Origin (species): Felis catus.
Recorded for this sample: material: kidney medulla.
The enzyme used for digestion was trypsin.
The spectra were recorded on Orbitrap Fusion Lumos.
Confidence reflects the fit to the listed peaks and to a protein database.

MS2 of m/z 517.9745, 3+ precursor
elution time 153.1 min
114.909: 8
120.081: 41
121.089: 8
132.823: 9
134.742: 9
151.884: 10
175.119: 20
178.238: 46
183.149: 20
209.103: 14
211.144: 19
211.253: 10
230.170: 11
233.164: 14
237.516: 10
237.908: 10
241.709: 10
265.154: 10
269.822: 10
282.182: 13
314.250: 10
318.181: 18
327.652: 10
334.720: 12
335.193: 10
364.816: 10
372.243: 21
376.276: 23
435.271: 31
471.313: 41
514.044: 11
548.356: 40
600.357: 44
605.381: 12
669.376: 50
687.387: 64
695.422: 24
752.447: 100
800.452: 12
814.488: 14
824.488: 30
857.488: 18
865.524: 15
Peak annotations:
* 175.12 = y1 +R
* 435.27 = y3 +LF
* 548.36 = y4 +I
* 695.42 = y5 +F
* 752.45 = y6 +G
* 865.52 = y7 +L
* 372.24 = b2 +[+229.1629]-AA
* 471.31 = b3 +V
* 600.36 = b4 +E
* 687.39 = b5 +S
* 857.49 = b7 +LG
* 669.38 = b5-H2O
* 318.18 = int(LGF)
* 120.08 = imm. F
* 230.17 = tag ion
Top candidate: [+229.1629]-AAVESLGFILFR [firm]
Modified residues: a TMT 6/10/11-plex tag on the N-terminus
Molecular formula: C71[13C]4H119N16[15N]O18
Theoretical neutral mass: 1550.9024 Da
Error: -0.4 ppm
Bond coverage: 9 of 11
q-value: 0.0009
Source protein: 26S proteasome non-ATPase regulatory subunit 1 (PSMD1, A0ABI7YI52)
Taxon: Felis catus